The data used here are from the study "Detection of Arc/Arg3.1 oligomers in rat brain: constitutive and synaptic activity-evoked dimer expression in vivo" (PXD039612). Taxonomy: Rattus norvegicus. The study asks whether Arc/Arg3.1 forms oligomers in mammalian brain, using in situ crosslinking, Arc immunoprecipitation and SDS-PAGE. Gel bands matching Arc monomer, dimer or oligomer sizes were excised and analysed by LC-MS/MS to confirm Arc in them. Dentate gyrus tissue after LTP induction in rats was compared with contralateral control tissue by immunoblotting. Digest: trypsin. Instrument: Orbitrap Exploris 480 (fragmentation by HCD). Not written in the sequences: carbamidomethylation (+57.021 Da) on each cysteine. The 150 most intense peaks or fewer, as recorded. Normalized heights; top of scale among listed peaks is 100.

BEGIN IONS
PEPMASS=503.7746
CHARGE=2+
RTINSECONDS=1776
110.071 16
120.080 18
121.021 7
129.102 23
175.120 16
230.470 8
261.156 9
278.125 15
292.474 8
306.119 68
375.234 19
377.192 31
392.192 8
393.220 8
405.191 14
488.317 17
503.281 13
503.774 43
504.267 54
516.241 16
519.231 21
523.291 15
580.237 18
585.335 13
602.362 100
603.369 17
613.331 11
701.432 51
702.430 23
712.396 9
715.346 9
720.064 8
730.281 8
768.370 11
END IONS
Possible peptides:
- (-17.03)-QGHVNLTVR (prob. 0.99)
Modified residues: cyclisation to pyroglutamate on the N-terminus; Calculated mass: 1005.5356 Da; Bond coverage: 5 of 8; Order taken from the database: Q1-H3, T7-V8
Marked peaks: 110.07 is imm(H); 175.12 is y_1; 278.13 is a_3; 306.12 is b_3; 375.23 is y_3; 377.19 is a_4; 405.19 is b_4; 488.32 is y_4; 503.77 is precursor++; 519.23 is b_5; 585.34 is y_5-NH3; 602.36 is y_5; 603.37 is y_5 isotope; 701.43 is y_6; 702.43 is y_6 isotope; 715.35 is b_7-H2O